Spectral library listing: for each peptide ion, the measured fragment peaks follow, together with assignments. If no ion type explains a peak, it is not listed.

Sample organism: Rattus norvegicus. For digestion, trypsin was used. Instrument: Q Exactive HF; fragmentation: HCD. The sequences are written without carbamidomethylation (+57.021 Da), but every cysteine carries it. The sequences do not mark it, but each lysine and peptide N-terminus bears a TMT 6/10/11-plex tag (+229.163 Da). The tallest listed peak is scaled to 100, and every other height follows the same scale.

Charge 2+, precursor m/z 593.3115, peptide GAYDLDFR
Masse 112.087, Int. 2.94 immonium R-NH3
Masse 120.081, Int. 10.97 immonium F
Masse 136.076, Int. 4.29 immonium Y
Masse 158.093, Int. 4.76 y1-NH3
Masse 175.119, Int. 18.21 y1
Masse 230.170, Int. 23.07 intact tag
Masse 287.191, Int. 2.65 b1
Masse 304.175, Int. 1.63 y2-H2O
Masse 305.160, Int. 6.73 y2-NH3
Masse 322.188, Int. 100.00 y2
Masse 330.233, Int. 1.95 a2
Masse 358.227, Int. 4.13 b2
Masse 521.291, Int. 2.97 b3
Masse 550.298, Int. 5.94 y4
Masse 636.320, Int. 25.12 b4
Masse 749.398, Int. 3.87 b5
Masse 864.430, Int. 47.39 b6
Conf.: 0.99